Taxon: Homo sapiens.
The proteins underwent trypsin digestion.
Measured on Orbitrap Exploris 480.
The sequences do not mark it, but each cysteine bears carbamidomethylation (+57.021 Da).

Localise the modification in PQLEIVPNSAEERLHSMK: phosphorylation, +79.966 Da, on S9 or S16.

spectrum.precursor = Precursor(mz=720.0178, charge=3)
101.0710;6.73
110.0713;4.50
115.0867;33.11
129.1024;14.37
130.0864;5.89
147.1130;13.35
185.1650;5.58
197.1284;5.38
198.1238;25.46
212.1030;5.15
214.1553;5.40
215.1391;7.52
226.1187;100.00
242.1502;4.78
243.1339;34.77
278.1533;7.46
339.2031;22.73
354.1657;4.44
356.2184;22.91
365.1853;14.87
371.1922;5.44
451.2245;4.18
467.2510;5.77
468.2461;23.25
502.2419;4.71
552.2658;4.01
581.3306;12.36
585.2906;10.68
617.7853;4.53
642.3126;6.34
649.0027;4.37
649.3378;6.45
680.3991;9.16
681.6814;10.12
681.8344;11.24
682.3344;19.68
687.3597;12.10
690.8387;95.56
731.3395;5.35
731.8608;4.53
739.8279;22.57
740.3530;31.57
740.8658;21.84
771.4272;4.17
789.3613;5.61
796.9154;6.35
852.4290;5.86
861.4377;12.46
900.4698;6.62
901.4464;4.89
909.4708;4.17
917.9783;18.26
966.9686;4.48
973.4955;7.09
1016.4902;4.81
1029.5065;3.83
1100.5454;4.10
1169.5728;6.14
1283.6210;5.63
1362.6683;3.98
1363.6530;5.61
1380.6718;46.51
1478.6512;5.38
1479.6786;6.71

For y3 at 365.1853, y4 at 502.2419 and y7 at 900.4698, S9 gives a match and placement on S16 gives none. The modified residue is S9: PQLEIVPNS[Phospho]AEERLHSMK.

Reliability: 99%
Annotation: 101.0710 [Imm-Q] | 110.0713 [Imm-H] | 129.1024 [y1-H2O] | 130.0864 [y1-NH3] | 147.1130 [y1] | 197.1284 [int(VP)] | 198.1238 [a2] | 212.1030 [int(PN)] | 214.1553 [int(QL-CO)] | 215.1391 [int(LE-CO)] | 226.1187 [b2] | 242.1502 [int(QL)] | 243.1339 [int(LE)] | 278.1533 [y2] | 339.2031 [b3] | 356.2184 [int(LEI)] | 365.1853 [y3] | 371.1922 [int(QLE)] | 468.2461 [b4] | 502.2419 [y4] | 581.3306 [b5] | 585.2906 [y10-H3PO4^2] | 642.3126 [y11-H3PO4^2] | 680.3991 [b6] | 687.3597 [precursor-H3PO4^3] | 690.8387 [y12-H3PO4^2] | 739.8279 [y12^2] | 771.4272 [y6] | 789.3613 [y13^2] | 796.9154 [y14-H3PO4^2] | 861.4377 [y15-H3PO4^2] | 900.4698 [y7] | 917.9783 [y16-H3PO4^2] | 966.9686 [y16^2] | 1029.5065 [y8] | 1100.5454 [y9] | 1169.5728 [y10-H3PO4] | 1283.6210 [y11-H3PO4] | 1380.6718 [y12-H3PO4] | 1478.6512 [y12]